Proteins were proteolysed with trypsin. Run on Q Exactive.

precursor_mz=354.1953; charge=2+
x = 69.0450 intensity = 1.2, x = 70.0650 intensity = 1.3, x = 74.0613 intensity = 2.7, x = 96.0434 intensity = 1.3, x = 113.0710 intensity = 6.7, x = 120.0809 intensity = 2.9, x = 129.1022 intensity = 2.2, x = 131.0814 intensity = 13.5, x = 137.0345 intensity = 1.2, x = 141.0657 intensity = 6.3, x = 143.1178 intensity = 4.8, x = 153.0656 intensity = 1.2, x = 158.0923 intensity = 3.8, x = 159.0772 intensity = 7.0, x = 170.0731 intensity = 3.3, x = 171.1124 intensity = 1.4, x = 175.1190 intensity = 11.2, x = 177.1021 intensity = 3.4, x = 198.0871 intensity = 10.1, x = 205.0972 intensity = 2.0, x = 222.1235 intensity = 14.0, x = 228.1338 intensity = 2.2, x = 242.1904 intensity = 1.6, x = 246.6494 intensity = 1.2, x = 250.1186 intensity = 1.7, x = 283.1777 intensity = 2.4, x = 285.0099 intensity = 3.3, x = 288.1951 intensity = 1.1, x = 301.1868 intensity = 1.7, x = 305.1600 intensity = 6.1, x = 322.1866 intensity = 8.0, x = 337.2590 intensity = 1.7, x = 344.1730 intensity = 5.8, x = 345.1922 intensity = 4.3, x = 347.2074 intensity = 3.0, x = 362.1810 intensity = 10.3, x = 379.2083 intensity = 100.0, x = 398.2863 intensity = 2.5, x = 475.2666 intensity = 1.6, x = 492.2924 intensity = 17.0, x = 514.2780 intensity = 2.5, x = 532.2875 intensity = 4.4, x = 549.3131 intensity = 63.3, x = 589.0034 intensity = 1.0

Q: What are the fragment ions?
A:
- immonium F, 120.0809
- a2, 131.0814
- b2-H2O, 141.0657
- internal GI-CO, 143.1178
- y1-NH3, 158.0923
- b2, 159.0772
- internal GI, 171.1124
- y1, 175.1190
- internal GF-CO, 177.1021
- b3-H2O, 198.0871
- internal GF, 205.0972
- internal GIG, 228.1338
- y4^2, 246.6494
- y2-NH3, 305.1600
- y2, 322.1866
- precursor-H2O^2, 345.1922
- y3-NH3, 362.1810
- y3, 379.2083
- y4-NH3, 475.2666
- y4, 492.2924
- y5-NH3, 532.2875
- y5, 549.3131

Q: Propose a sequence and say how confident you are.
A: SAGIGFR (prob. 99%)